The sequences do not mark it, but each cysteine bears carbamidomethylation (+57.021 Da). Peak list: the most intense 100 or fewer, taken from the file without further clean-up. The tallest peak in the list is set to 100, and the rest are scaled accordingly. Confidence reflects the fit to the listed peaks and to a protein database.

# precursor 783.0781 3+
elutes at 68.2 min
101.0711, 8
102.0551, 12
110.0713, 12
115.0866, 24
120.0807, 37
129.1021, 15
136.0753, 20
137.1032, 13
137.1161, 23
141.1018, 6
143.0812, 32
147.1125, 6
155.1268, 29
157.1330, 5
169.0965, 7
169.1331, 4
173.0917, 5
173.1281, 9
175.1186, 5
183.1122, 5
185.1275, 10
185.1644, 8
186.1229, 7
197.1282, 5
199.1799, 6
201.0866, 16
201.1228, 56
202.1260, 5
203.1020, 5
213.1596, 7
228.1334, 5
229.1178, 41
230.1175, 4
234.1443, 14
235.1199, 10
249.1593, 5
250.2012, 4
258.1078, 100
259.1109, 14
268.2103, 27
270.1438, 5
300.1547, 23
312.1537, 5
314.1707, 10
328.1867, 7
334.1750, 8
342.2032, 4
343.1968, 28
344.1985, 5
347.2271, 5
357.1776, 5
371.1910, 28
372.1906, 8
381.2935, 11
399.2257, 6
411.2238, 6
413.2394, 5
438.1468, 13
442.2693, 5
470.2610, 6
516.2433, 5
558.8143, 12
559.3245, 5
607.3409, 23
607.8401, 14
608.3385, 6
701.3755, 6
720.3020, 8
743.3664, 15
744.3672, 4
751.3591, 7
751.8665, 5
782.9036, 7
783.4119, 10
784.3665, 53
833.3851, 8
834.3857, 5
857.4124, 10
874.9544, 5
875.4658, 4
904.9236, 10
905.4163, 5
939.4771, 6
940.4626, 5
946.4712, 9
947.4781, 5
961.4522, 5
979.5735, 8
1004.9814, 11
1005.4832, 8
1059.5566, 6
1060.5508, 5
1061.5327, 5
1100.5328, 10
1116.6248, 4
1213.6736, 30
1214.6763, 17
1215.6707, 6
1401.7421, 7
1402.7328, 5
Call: AADLVEALYGMPHNNQEIILK(+8.01)
Reliability: 0.99
PTMs: a heavy SILAC label on K21; Molecular formula: C98[13C]6H167N25[15N]2O32S; Share of listed intensity explained: 52%; Bond coverage: 12 of 20; Observed mass: 2346.212 Da; Order not shown by the fragments: A7-Y9, G10-M11, N14-I18
Explained peaks:
ion	m/z
y1	155.1268
y2	268.2103
y3	381.2935
y8	979.5735
y9	1116.6248
y9^2	558.8143
y10	1213.6736
y10^2	607.3409
y12	1401.7421
y12^2	701.3755
y15^2	874.9544
y16^2	939.4771
b2	143.0812
b3	258.1078
b4	371.1910
b5	470.2610
b9	946.4712
y1-H2O	137.1161
y2-H2O	250.2012
a2	115.0866
a3	230.1175
a4	343.1968
int. ADL	300.1547
int. EAL	314.1707
int. DLV	328.1867
int. LYG	334.1750
int. LVE	342.2032
int. ADLV	399.2257
int. LVEA	413.2394
int. PHNNQE	720.3020
Imm-Q	101.0711
Imm-E	102.0551
Imm-H	110.0713
Imm-Y	136.0753
b3 iso1	259.1109
a4 iso1	344.1985
b4 iso1	372.1906
y10^2 iso1	607.8401
y10^2 iso2	608.3385
b9 iso1	947.4781
y10 iso1	1214.6763
y10 iso2	1215.6707

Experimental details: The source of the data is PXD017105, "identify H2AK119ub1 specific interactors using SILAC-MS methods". Sample from Homo sapiens. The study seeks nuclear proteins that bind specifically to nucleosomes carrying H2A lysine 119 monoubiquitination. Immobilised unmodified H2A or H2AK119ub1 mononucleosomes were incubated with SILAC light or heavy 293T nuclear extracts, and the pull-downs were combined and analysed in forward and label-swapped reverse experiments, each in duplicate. Conditions of this sample: strain: HEK293T; material: nuclear extract pull-down; extract: mononucleosome pull-down, in-gel digest; bait: H2AK119ub1 mononucleosome and unmodified H2A mononucleosome mixed. The digestion used trypsin. Acquired on Q Exactive with HCD.